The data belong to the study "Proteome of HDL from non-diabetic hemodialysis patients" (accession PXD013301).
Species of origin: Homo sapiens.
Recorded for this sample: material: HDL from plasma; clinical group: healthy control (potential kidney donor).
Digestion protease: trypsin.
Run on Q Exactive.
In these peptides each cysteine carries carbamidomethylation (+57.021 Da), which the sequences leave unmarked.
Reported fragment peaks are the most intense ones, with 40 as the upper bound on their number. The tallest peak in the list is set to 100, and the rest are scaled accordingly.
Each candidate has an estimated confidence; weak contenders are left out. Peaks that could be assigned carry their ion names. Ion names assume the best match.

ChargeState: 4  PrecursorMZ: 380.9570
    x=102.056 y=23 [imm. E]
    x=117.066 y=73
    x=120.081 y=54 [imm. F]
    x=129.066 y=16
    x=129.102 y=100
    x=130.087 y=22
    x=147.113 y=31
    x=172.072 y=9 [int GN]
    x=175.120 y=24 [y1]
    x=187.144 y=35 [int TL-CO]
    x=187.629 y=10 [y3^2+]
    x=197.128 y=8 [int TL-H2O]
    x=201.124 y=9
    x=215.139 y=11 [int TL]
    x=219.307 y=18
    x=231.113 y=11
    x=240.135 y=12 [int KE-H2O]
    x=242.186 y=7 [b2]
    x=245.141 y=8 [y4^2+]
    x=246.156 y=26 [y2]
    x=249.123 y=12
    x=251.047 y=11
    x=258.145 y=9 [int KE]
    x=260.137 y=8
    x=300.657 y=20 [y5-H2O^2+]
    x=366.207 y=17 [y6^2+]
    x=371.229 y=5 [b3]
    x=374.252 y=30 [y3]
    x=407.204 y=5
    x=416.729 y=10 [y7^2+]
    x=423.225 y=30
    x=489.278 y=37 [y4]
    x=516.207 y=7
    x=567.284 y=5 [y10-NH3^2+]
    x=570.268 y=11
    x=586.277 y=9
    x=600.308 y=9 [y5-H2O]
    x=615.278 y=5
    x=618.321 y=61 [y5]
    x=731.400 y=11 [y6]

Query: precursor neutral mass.
1519.799 Da [(m/z − 1.00728) × 4].

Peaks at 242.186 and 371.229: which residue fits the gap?
A residue mass of 129.043, that of glutamate (E), matches the observed gap of 129.043.

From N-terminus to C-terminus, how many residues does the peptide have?
Peptide length = 13 residues.

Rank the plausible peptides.
LKEFGNTLEDKAR
Probability correct: 99%